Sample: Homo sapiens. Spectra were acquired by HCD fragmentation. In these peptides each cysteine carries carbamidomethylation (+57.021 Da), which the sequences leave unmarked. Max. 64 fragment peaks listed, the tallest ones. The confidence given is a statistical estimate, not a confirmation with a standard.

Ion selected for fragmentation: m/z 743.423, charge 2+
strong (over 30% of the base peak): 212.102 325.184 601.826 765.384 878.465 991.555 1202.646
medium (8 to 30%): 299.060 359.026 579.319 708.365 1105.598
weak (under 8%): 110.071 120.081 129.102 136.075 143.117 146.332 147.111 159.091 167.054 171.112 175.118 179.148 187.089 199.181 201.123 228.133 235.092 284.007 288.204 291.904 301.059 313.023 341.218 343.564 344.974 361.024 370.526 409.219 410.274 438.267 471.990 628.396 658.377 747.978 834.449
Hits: {"GLIPNLLGEGIYAR": "99%"}
Modified residues: none; Calculated monoisotopic mass: 1484.8351 Da; From protein: Glycogen debranching enzyme (AGL, P35573); Organism: Homo sapiens; Neutral mass: 1484.831 Da
Annotation: 175.118 y1, 409.219 y3, 579.319 y5, 708.365 y6, 765.384 y7, 878.465 y8, 991.555 y9, 1105.598 y10, 1202.646 y11, 601.826 y11^2+, 658.377 y12^2+, 171.112 b2, 143.117 a2, 212.102 int(PN), 228.133 int(NL), 325.184 int(IPN), 341.218 int(NLL), 438.267 int(LIPN), 136.075 imm(Y)